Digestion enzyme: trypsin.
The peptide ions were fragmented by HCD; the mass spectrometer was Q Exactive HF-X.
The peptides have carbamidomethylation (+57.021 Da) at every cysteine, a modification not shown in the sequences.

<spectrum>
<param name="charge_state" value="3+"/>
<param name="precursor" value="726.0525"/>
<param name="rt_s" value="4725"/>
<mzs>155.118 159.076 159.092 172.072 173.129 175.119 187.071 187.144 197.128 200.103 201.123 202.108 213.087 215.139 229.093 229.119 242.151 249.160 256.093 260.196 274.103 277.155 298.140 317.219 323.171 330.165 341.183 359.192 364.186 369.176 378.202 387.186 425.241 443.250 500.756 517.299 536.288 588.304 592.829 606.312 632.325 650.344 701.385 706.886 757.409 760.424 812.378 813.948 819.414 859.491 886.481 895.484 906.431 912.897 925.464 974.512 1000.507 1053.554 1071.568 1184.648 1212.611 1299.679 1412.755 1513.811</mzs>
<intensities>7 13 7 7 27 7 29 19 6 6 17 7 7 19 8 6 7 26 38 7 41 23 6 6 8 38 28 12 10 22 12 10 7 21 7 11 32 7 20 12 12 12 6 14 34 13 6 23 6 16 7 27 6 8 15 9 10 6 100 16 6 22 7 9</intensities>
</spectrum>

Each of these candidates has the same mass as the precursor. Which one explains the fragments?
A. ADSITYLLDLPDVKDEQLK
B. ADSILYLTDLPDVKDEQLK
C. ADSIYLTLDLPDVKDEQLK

Option C. Matching the b and y ions to the spectrum gives 18 for A, 18 for B and 21 for C.

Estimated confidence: secure, 99%
Fragment ions: 159.08 [a2] | 173.13 [internal SI-CO] | 187.07 [b2] | 187.14 [internal LT-CO] | 197.13 [internal LT-H2O] | 201.12 [internal SI] | 213.09 [internal PD] | 215.14 [internal LT] | 229.12 [internal LD] | 242.15 [internal QL] | 249.16 [internal IY-CO] | 256.09 [b3-H2O] | 260.20 [y2] | 274.10 [b3] | 277.16 [internal IY] | 330.17 [internal TLD] | 359.19 [a4] | 364.19 [internal SIY] | 369.18 [b4-H2O] | 378.20 [internal YLT] | 387.19 [b4] | 425.24 [internal LPDV] | 443.25 [internal LTLD] | 517.30 [y4] | 536.29 [y9++] | 592.83 [y10++] | 632.33 [y5] | 650.34 [y11++] | 706.89 [y12++] | 757.41 [y13++] | 760.42 [y6] | 813.95 [y14++] | 859.49 [y7] | 886.48 [y15-H2O++] | 895.48 [y15++] | 974.51 [y8] | 1053.55 [y9-H2O] | 1071.57 [y9] | 1184.65 [y10] | 1299.68 [y11] | 1412.76 [y12] | 1513.81 [y13]